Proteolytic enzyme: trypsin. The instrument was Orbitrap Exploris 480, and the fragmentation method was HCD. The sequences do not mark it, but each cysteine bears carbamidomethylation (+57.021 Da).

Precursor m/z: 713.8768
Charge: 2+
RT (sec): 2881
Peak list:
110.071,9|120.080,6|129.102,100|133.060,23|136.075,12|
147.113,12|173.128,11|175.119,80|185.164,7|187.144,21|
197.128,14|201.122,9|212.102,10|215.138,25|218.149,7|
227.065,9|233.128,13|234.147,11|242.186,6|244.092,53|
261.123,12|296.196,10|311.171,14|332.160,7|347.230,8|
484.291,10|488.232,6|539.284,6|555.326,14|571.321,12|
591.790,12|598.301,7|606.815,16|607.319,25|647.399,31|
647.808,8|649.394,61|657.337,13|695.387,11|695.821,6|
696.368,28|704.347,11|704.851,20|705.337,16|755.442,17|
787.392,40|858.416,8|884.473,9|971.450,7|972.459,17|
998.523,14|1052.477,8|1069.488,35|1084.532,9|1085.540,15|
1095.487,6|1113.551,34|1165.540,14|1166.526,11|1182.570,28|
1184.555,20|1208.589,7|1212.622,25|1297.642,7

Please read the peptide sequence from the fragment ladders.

Precursor record: m/z 713.8768 | charge 2+ | neutral mass 1425.739 Da.

y ions: C-terminus first, starting mass water plus a proton (19.018):
y1 147.113: +128.095 = K
y2 234.147: +87.034 = S
y3 347.230: +113.083 = L/I
y4 484.291: +137.061 = H
y5 555.326: +71.035 = A
y7 755.442: +200.116 = a mass that would fit L/I + S, or T + V
y8 884.473: +129.031 = E
y9 998.523: +114.050 = N
y10 1113.551: +115.028 = D
y11 1212.622: +99.071 = V
From the end of the y ladder to the whole peptide (MH+): 214.12 = a mass that would fit L/I + T

Together the steps give [214.12]VDNE[200.116]AHLSK, with each open stretch written as its mass. L = Leu or Ile.

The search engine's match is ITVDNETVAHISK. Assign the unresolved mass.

Gap 214.12 -> IT (214.132)
Gap 200.116 -> TV (200.116)
Peptide mass: 1425.746 Da (calculated).

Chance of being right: 0.99
Fragment assignments: 110.07 imm H, 129.10 y1-H2O, 147.11 y1, 187.14 a2, 197.13 b2-H2O, 215.14 b2, 234.15 y2, 296.20 b3-H2O, 347.23 y3, 484.29 y4, 555.33 y5, 598.30 y11-NH3²⁺, 606.82 y11²⁺, 657.34 y12²⁺, 755.44 y7, 884.47 y8, 998.52 y9, 1113.55 y10, 1212.62 y11